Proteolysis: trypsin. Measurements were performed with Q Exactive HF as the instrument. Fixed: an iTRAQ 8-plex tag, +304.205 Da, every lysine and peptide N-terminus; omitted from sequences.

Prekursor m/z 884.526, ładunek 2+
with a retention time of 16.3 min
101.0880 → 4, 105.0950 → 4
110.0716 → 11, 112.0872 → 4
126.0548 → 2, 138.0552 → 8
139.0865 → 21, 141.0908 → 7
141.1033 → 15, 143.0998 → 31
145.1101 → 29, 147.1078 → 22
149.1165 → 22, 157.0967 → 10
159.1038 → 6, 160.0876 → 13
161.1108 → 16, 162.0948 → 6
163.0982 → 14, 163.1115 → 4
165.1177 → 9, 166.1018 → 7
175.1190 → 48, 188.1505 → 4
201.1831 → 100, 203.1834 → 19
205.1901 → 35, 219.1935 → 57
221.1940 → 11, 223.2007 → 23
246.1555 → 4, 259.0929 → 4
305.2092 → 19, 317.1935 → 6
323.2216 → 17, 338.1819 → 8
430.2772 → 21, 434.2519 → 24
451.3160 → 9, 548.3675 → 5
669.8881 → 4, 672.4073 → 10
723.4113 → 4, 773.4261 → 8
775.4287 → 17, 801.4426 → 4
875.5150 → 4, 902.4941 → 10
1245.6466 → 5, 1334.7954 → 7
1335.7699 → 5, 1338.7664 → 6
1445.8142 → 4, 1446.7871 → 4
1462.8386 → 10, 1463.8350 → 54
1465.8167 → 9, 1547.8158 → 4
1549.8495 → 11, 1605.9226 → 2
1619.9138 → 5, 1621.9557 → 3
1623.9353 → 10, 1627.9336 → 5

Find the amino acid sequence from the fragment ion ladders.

The precursor, m/z 884.526 with charge state 2+, has neutral mass 1767.037 Da.

y ladder (C-terminus first), start = water + proton (19.018):
y1 175.1190: +156.1012 = R
y2 246.1555: +71.0365 = A
y3 317.1935: +71.0380 = A
y4 430.2772: +113.0837 = L/I
y6 672.4073: +242.1301 = a gap that may be E + L/I (this step gives no order)
y7 801.4426: +129.0353 = E
y8 902.4941: +101.0515 = T
y9 1334.7954: +432.3013 = K(+304.21)
From the final y ion to the whole peptide (MH+): 433.25 = E with the terminal +304.21

b series, read from the N-terminus, starting from a proton (1.007):
b1 434.2519: +433.2446 = E with the terminal +304.21
b ion 1338.7664: +904.5145 = residues left unassigned

Reading, N- to C-terminus: EKTE<gap 242.1301>LAAR (unresolved stretches are given as masses). Leu and Ile weigh the same, so both are written L.

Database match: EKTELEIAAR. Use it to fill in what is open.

LE weighs 242.127, for the gap of 242.1301.
Calculated mass 1767.035 Da; observed 1767.037 Da.

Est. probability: 0.99
Assignments: 175.1190 is y1+ | 434.2519 is b1+ | 430.2772 is y4+ | 902.4941 is y8+ | 672.4073 is y6+ | 1334.7954 is y9+ | 1338.7664 is b6+ | 317.1935 is y3+ | 112.0872 is Imm-R-NH3 | 246.1555 is y2+ | 801.4426 is y7+ | 669.8881 is b6++ | 875.5150 is prec-H2O++